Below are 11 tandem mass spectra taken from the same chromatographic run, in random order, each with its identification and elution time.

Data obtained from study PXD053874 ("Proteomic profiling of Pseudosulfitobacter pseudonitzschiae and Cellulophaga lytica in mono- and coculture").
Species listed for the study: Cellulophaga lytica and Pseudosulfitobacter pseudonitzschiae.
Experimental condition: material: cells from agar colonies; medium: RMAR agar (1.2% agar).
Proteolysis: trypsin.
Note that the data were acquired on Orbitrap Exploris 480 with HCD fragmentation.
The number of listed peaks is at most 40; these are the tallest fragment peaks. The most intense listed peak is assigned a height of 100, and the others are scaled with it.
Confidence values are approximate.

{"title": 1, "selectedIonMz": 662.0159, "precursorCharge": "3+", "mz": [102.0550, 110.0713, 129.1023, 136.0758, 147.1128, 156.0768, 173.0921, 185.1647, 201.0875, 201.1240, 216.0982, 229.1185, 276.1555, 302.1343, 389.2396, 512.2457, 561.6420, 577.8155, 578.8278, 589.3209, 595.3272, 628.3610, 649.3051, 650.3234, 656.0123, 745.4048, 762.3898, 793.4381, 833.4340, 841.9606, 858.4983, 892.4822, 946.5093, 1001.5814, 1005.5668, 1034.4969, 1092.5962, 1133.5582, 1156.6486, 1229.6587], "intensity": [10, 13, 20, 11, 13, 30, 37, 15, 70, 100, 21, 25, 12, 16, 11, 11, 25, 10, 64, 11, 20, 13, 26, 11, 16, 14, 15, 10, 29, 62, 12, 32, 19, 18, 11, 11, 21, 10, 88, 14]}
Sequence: DLGNNTNVPILALHNLEH - secure
Assigned peaks:
mz,ion
102.0550,E immonium
110.0713,H immonium
156.0768,y1
201.1240,a2
216.0982,int(NT)
229.1185,b2
512.2457,y4
578.8278,y10 2+
628.3610,y11 2+
649.3051,y5
656.0123,prec-H2O 3+
762.3898,y6
833.4340,y7
946.5093,y8
1156.6486,y10
Recorded at 36.2 min

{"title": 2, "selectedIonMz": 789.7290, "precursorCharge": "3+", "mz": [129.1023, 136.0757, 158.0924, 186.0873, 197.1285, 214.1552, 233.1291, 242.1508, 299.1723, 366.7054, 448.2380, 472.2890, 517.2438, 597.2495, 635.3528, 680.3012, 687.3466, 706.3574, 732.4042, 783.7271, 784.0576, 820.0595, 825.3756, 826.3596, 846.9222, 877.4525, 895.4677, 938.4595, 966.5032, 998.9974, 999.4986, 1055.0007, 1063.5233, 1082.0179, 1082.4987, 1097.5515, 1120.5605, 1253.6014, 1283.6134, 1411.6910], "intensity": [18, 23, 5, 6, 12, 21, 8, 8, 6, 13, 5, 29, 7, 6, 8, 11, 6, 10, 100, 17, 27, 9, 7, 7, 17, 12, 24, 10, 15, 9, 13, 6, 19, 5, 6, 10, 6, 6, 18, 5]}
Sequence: QLENETAGIKGEMAYPYPISR - secure
Assigned peaks:
mz,ion
136.0757,Y immonium
158.0924,y1-NH3
214.1552,a2
242.1508,b2
366.7054,y6 2+
448.2380,y7 2+
472.2890,y4
597.2495,b5-NH3
635.3528,y5
706.3574,y12 2+
732.4042,y6
783.7271,prec-H2O 3+
784.0576,prec-NH3 3+
825.3756,b8-H2O
826.3596,b8-NH3
877.4525,y16 2+
895.4677,y7
938.4595,b9-H2O
966.5032,y8
998.9974,y18 2+
999.4986,y18 2+ isotope
1055.0007,y19-NH3 2+
1063.5233,y19 2+
1097.5515,y9
1253.6014,b12-NH3
1283.6134,y11
Recorded at 28.6 min

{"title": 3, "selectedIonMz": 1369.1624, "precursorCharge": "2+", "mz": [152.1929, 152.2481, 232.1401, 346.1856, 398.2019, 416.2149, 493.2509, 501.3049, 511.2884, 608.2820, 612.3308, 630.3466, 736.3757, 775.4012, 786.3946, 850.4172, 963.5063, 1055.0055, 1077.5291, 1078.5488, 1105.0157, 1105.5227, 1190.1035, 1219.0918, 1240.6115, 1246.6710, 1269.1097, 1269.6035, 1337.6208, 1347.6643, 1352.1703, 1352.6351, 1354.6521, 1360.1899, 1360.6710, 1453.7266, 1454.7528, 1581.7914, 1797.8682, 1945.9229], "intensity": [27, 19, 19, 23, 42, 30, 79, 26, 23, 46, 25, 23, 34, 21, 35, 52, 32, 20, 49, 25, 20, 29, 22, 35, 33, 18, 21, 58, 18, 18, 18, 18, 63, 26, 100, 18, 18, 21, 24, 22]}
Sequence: SITGGITYFTDQVNYNLNKDFNGR - secure
Assigned peaks:
mz,ion
232.1401,y2
346.1856,y3
398.2019,b5-H2O
416.2149,b5
493.2509,y4
511.2884,b6-H2O
608.2820,y5
612.3308,b7-H2O
630.3466,b7
736.3757,y6
775.4012,b8-H2O
850.4172,y7
963.5063,y8
1077.5291,y9
1105.0157,y18 2+
1105.5227,y18 2+ isotope
1240.6115,y10
1269.1097,y22 2+
1269.6035,y22 2+ isotope
1337.6208,y11-NH3
1354.6521,y11
1360.6710,prec-NH3 2+
1453.7266,y12
1581.7914,y13
1797.8682,y15
Recorded at 44.5 min

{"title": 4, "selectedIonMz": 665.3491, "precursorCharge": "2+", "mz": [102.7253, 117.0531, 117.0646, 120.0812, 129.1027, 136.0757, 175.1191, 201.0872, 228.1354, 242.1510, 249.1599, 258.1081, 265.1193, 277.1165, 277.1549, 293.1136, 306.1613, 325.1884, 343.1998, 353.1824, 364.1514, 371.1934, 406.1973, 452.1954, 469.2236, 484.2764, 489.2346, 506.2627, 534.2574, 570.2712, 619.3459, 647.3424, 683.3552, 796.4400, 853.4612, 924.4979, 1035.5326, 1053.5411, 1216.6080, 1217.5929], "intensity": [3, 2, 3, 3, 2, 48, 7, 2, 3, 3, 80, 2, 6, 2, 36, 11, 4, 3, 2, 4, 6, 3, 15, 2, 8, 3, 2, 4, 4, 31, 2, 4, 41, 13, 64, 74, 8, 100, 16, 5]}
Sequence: LYEAGLITYMR - secure
Assigned peaks:
mz,ion
136.0757,Y immonium
175.1191,y1
201.0872,int(EA)
242.1510,int(AGL)
249.1599,a2
258.1081,int(EAG)
265.1193,int(TY)
277.1549,b2
293.1136,int(YE)
306.1613,y2
364.1514,int(YEA)
371.1934,int(EAGL)
406.1973,b3
452.1954,y3-NH3
469.2236,y3
506.2627,a5
534.2574,b5
570.2712,y4
619.3459,a6
647.3424,b6
683.3552,y5
796.4400,y6
853.4612,y7
924.4979,y8
1035.5326,y9-H2O
1053.5411,y9
1216.6080,y10
Recorded at 34.9 min

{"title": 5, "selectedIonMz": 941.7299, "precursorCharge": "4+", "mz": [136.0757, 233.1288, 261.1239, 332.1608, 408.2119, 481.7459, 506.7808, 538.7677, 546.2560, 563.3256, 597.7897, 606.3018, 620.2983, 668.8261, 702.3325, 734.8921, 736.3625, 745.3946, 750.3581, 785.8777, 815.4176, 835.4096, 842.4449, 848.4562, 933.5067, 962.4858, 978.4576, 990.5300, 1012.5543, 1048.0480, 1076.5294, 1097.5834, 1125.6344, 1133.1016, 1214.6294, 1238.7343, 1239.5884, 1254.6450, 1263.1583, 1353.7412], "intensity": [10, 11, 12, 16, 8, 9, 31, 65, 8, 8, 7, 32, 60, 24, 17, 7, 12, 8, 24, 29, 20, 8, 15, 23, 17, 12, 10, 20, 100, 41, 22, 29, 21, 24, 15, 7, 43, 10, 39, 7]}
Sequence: ALNHEHIFNYPYAVDNGINLDDILPGLQKEANR - secure
Assigned peaks:
mz,ion
136.0757,Y immonium
233.1288,int(YP-CO)
261.1239,int(YP)
332.1608,int(PYA)
408.2119,b7 2+
481.7459,b8 2+
506.7808,y9 2+
538.7677,b9 2+
546.2560,int(PYAVD)
563.3256,y10 2+
620.2983,b10 2+
668.8261,b11 2+
702.3325,b6
734.8921,y13 2+
745.3946,y6
750.3581,b12 2+
785.8777,b13 2+
815.4176,b7
835.4096,b14 2+
842.4449,y23 3+
848.4562,y15 2+
933.5067,y17 2+
962.4858,b8
978.4576,b17 2+
990.5300,y18 2+
1012.5543,y9
1048.0480,y19 2+
1076.5294,b9
1097.5834,y20 2+
1125.6344,y10
1133.1016,y21 2+
1214.6294,y22 2+
1238.7343,y11
1239.5884,b10
1254.6450,y23-NH3 2+
1263.1583,y23 2+
1353.7412,y12
Recorded at 41.3 min

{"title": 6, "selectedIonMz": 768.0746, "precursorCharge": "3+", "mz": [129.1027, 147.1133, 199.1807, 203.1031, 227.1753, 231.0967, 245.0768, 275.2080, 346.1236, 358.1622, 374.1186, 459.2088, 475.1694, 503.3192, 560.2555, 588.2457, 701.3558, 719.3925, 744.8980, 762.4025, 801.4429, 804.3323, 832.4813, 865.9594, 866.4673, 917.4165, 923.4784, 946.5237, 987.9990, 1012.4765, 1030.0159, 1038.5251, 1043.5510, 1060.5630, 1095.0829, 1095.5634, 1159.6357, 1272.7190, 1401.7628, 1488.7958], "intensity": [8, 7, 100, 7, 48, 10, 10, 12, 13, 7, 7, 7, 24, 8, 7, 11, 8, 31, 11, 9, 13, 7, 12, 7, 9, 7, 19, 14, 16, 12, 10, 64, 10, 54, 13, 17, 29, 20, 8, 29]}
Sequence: ILTEDEISELVNNLSEEVKK - secure
Assigned peaks:
mz,ion
129.1027,y1-H2O
147.1133,y1
199.1807,a2
203.1031,int(TE-CO)
227.1753,b2
231.0967,int(TE)
245.0768,int(ED)
275.2080,y2
346.1236,int(TED)
358.1622,int(DEI)
374.1186,int(EDE)
459.2088,int(LTED)
475.1694,int(TEDE)
503.3192,y4
719.3925,y6
744.8980,y13 2+
762.4025,prec-NH3 3+
801.4429,y14 2+
832.4813,y7
865.9594,y15 2+
866.4673,y15 2+ isotope
923.4784,y16 2+
946.5237,y8
987.9990,y17 2+
1012.4765,b9-H2O
1030.0159,y18-NH3 2+
1038.5251,y18 2+
1060.5630,y9
1159.6357,y10
1272.7190,y11
1401.7628,y12
1488.7958,y13
Recorded at 49.2 min

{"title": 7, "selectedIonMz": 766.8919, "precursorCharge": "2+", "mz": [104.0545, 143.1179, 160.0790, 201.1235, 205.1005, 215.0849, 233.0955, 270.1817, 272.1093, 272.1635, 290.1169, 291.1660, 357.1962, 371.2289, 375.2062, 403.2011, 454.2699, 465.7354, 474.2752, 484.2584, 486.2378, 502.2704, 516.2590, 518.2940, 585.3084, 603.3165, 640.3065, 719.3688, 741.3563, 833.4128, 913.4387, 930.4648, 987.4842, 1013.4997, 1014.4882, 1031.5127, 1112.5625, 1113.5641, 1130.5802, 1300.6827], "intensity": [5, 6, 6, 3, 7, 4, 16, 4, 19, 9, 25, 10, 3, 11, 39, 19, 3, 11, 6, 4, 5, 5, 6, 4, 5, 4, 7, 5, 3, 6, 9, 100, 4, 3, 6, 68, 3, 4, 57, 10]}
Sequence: MTGIVTPNSNNISGK - secure
Assigned peaks:
mz,ion
104.0545,M immonium
201.1235,int(VT)
205.1005,a2
215.0849,b2-H2O
233.0955,b2
270.1817,int(GIV)
272.1093,b3-H2O
290.1169,b3
291.1660,y3
371.2289,int(TGIV)
375.2062,a4
403.2011,b4
465.7354,y9 2+
474.2752,a5
484.2584,b5-H2O
502.2704,b5
516.2590,y10 2+
518.2940,y5
585.3084,b6-H2O
603.3165,b6
640.3065,int(PNSNNI)
719.3688,y7
833.4128,y8
913.4387,y9-NH3
930.4648,y9
1013.4997,y10-H2O
1014.4882,y10-NH3
1031.5127,y10
1112.5625,y11-H2O
1113.5641,y11-NH3
1130.5802,y11
1300.6827,y13
Recorded at 21.3 min

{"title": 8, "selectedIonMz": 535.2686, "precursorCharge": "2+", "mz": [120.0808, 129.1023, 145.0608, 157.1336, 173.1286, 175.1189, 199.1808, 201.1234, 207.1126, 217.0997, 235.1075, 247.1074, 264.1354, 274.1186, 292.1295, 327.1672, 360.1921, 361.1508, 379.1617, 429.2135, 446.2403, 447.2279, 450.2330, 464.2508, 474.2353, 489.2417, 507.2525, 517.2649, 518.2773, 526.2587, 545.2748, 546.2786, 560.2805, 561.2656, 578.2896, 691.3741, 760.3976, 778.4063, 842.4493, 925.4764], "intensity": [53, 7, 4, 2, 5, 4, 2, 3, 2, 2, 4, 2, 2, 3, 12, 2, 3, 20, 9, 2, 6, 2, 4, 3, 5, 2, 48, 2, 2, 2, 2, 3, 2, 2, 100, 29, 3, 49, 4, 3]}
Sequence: SGFSIAGSTSR - secure
Assigned peaks:
mz,ion
120.0808,F immonium
145.0608,b2
173.1286,int(SI-CO)
175.1189,y1
201.1234,int(SI)
207.1126,int(FS-CO)
217.0997,int(FS-H2O)
235.1075,int(FS)
264.1354,a3
274.1186,b3-H2O
292.1295,b3
361.1508,b4-H2O
379.1617,b4
450.2330,y4
474.2353,b5-H2O
489.2417,y5-H2O
507.2525,y5
526.2587,prec-H2O 2+
545.2748,b6-H2O
560.2805,y6-H2O
561.2656,y6-NH3
578.2896,y6
691.3741,y7
760.3976,y8-H2O
778.4063,y8
925.4764,y9
Recorded at 20.6 min

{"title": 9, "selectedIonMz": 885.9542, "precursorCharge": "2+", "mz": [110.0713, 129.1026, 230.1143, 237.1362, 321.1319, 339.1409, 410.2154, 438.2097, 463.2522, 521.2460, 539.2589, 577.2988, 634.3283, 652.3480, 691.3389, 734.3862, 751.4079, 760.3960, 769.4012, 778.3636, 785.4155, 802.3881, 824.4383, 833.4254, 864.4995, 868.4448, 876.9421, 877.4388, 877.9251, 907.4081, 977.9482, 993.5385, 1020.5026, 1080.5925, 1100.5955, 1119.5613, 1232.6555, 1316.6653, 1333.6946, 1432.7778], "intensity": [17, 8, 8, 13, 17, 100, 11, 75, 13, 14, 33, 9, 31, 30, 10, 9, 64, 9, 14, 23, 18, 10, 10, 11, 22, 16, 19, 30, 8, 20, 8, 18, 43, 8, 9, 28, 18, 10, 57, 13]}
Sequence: SNHVTLVLESNNKTQS - secure
Assigned peaks:
mz,ion
110.0713,H immonium
230.1143,int(TQ)
237.1362,int(HV)
321.1319,b3-H2O
339.1409,b3
410.2154,a4
438.2097,b4
463.2522,y4
521.2460,b5-H2O
539.2589,b5
577.2988,y5
634.3283,b6-H2O
652.3480,b6
691.3389,y6
734.3862,b7-NH3
751.4079,b7
760.3960,b14-H2O 2+
769.4012,b14 2+
778.3636,y7
785.4155,y14 2+
824.4383,b15-H2O 2+
833.4254,b15 2+
864.4995,b8
876.9421,prec-H2O 2+
877.4388,prec-NH3 2+
907.4081,y8
993.5385,b9
1020.5026,y9
1119.5613,y10
1232.6555,y11
1316.6653,y12-NH3
1333.6946,y12
1432.7778,y13
Recorded at 18.7 min

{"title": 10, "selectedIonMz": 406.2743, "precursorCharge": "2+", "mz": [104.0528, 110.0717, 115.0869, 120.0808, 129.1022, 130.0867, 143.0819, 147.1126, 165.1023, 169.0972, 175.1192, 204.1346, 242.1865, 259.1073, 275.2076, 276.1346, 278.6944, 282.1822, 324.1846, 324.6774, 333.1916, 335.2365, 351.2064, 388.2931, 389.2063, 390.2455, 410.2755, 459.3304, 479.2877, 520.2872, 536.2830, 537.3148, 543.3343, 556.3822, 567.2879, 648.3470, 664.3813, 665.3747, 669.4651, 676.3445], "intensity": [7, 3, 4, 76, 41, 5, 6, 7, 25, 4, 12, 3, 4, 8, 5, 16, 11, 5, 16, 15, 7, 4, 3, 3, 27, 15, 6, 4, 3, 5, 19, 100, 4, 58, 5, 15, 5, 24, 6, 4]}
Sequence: AAIPALKK - secure
Assigned peaks:
mz,ion
115.0869,a2
129.1022,y1-H2O
130.0867,y1-NH3
143.0819,b2
147.1126,y1
275.2076,y2
278.6944,y5 2+
335.2365,y6 2+
388.2931,y3
459.3304,y4
556.3822,y5
669.4651,y6
Recorded at 13.5 min

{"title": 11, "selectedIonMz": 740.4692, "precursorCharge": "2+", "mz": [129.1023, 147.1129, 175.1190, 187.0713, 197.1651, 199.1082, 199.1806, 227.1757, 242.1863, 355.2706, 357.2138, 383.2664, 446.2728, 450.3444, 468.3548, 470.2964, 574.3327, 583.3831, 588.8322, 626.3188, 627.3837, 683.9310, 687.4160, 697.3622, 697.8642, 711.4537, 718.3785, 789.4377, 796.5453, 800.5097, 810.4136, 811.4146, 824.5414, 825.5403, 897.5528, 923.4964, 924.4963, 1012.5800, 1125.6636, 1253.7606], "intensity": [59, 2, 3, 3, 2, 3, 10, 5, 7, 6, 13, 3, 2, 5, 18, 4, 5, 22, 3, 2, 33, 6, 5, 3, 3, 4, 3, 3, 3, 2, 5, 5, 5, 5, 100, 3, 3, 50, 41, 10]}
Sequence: LLKLDPIIQTGIR - secure
Assigned peaks:
mz,ion
175.1190,y1
199.1806,a2
227.1757,b2
242.1863,int(LK)
355.2706,b3
357.2138,int(KLD)
446.2728,y4
450.3444,b4-H2O
468.3548,b4
470.2964,int(LKLD)
574.3327,y5
583.3831,b5
627.3837,y11 2+
683.9310,y12 2+
687.4160,y6
897.5528,y8
1012.5800,y9
1125.6636,y10
1253.7606,y11
Recorded at 32.3 min